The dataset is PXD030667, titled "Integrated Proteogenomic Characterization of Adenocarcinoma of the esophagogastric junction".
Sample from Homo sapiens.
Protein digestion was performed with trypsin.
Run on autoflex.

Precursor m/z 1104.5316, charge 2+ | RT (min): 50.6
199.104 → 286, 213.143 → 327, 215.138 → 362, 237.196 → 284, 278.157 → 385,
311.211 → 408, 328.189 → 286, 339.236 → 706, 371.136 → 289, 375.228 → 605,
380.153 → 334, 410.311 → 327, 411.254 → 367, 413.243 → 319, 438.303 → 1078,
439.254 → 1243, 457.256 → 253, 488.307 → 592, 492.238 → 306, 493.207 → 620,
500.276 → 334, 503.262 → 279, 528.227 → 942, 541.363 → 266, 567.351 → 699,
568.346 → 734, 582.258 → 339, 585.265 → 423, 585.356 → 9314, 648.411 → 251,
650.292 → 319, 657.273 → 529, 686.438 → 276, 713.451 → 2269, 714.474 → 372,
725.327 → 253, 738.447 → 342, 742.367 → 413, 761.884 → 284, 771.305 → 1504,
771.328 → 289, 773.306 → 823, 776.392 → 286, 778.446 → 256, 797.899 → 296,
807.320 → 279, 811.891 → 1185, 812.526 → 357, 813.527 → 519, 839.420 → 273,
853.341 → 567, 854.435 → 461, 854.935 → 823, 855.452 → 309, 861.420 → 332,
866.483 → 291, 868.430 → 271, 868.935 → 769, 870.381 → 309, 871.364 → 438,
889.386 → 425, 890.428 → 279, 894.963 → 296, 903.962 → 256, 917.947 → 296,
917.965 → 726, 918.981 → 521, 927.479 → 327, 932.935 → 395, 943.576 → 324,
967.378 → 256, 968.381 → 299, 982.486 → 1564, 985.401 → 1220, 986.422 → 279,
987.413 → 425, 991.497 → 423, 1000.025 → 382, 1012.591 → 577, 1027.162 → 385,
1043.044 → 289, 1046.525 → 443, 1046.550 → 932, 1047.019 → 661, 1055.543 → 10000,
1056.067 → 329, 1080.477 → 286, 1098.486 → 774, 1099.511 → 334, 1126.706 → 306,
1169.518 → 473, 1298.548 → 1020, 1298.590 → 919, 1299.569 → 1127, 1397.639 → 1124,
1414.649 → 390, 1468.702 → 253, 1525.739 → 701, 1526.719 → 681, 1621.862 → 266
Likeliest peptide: (ac)-S(ph)REMQDVDLAEVKPLVEK (prob. 99%)
Modifications: acetylation on the N-terminus and phosphorylation on S1; Elemental formula: C91H155N24O35PS; Monoisotopic mass: 2207.0545 Da; Explained intensity: 58%; Cleavages seen: 7 of 17; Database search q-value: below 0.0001; Species: Homo sapiens; Order not fixed by the main ion series: R2-L9, A10-E11, V16-K18
Matched peaks: 339.236: internal KPL | 375.228: y3 | 438.303: internal VKPL | 439.254: internal PLVE | 488.307: y4 | 528.227: b4-H3PO4 | 567.351: y5-H2O | 585.265: b10-H3PO4++ | 585.356: y5 | 713.451: y6 | 771.305: b6-H3PO4 | 811.891: b14-H3PO4++ | 812.526: y7 | 868.430: b15-H3PO4++ | 870.381: b7-H3PO4 | 917.965: b16-H3PO4++ | 982.486: b17-H3PO4++ | 985.401: b8-H3PO4 | 991.497: y17-NH3++ | 1000.025: y17++ | 1012.591: y9 | 1055.543: p-H3PO4++ | 1098.486: b9-H3PO4 | 1169.518: b10-H3PO4 | 1298.548: b11-H3PO4 | 1397.639: b12-H3PO4 | 1525.739: b13-H3PO4